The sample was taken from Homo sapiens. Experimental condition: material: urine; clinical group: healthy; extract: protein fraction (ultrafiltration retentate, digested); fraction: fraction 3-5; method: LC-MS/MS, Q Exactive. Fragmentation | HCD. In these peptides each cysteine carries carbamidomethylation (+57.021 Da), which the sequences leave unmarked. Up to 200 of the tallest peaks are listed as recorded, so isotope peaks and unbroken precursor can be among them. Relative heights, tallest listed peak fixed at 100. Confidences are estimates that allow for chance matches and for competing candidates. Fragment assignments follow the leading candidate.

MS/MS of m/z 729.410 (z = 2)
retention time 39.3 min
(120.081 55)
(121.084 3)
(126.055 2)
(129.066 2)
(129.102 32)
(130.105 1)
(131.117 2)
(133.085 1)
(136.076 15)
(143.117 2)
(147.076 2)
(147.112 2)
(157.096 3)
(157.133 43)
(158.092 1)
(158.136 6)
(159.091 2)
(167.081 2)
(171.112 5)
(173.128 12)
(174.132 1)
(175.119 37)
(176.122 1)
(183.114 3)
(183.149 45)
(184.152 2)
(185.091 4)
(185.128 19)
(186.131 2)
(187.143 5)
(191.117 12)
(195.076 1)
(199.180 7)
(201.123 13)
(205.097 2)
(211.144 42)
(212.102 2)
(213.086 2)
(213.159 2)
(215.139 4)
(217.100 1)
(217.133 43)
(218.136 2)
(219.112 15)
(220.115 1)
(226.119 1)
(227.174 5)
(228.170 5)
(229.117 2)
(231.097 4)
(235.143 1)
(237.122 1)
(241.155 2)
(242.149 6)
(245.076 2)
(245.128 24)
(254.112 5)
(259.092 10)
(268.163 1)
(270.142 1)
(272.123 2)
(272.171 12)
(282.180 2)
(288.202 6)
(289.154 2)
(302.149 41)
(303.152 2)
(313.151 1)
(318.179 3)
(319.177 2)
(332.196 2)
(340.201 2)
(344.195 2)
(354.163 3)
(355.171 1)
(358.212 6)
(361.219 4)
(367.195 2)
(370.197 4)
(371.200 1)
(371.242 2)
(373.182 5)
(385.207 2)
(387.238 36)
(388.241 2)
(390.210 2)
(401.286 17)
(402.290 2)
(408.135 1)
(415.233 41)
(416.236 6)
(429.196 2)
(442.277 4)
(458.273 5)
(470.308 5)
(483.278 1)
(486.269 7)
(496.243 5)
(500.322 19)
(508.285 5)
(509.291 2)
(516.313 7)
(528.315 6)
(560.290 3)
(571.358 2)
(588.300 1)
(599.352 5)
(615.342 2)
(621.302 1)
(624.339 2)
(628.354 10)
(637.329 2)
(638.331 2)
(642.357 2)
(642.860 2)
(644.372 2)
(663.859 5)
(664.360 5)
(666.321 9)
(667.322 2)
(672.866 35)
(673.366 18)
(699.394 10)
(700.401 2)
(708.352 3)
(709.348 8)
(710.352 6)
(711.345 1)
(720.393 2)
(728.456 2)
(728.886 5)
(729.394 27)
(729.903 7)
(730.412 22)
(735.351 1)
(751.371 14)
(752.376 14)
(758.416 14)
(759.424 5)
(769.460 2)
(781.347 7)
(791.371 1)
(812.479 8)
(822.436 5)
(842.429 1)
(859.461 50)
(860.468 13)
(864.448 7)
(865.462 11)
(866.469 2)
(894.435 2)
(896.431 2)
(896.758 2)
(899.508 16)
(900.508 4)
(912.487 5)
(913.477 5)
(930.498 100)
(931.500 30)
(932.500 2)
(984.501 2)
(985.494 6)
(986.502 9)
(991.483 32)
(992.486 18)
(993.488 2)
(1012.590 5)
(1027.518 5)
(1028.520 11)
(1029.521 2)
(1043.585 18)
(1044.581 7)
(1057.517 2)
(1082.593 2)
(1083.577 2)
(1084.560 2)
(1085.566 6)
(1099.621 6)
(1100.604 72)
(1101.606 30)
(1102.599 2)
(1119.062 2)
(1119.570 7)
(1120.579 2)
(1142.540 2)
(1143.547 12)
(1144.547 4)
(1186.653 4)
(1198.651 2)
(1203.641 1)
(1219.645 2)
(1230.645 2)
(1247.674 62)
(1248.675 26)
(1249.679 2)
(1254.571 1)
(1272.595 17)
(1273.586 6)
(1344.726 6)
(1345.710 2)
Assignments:
y1: 175.119
y2: 288.202
y3: 401.286
y4: 516.313
y5: 644.372
y6: 758.416
y7: 859.461
y8: 930.498
y9: 1043.585
y10: 1100.604
y11: 1247.674
y11 2+: 624.339
y12: 1344.726
y12 2+: 672.866
b2: 211.144
b3: 358.212
b4: 415.233
b5: 528.315
b6: 599.352
y1-NH3: 158.092
y7-NH3: 842.429
y8-H2O: 912.487
y8-NH3: 913.477
y10-H2O: 1082.593
y10-NH3: 1083.577
y11-NH3: 1230.645
y12-H2O 2+: 663.859
b3-H2O: 340.201
a2: 183.149
a4: 387.238
a5: 500.322
a6: 571.358
internal-GI-CO: 143.117
internal-IA-CO: 157.133
internal-GI: 171.112
internal-IA: 185.128
internal-LI-CO: 199.180
internal-DL-CO: 201.123
internal-FG: 205.097
internal-PF-CO: 217.133
internal-LI: 227.174
internal-DL: 229.117
internal-GIA: 242.149
internal-PF: 245.128
internal-PFG: 302.149
internal-FGI: 318.179
internal-PFGIA: 486.269
immonium F: 120.081
immonium F iso1: 121.084
internal-IA-CO iso1: 158.136
y1 iso1: 176.122
a2 iso1: 184.152
internal-IA iso1: 186.131
internal-PF-CO iso1: 218.136
internal-PFG iso1: 303.152
a4 iso1: 388.241
y3 iso1: 402.290
b4 iso1: 416.236
y12-H2O 2+ iso1: 664.360
y12 2+ iso1: 673.366
y6 iso1: 759.424
y7 iso1: 860.468
y8 iso1: 931.500
y8 iso2: 932.500
y9 iso1: 1044.581
y10 iso1: 1101.606
y11 iso1: 1248.675
y11 iso2: 1249.679
Proposed sequence: LPFGIATNQDLIR (confidence 99%)
Matched intensity: 63%
Bonds covered: 12 of 12
Protein: Hemicentin-1 (HMCN1, Q96RW7)
Organism: Homo sapiens
Neutral mass: 1456.805 Da
Order not fixed by the main ion series: none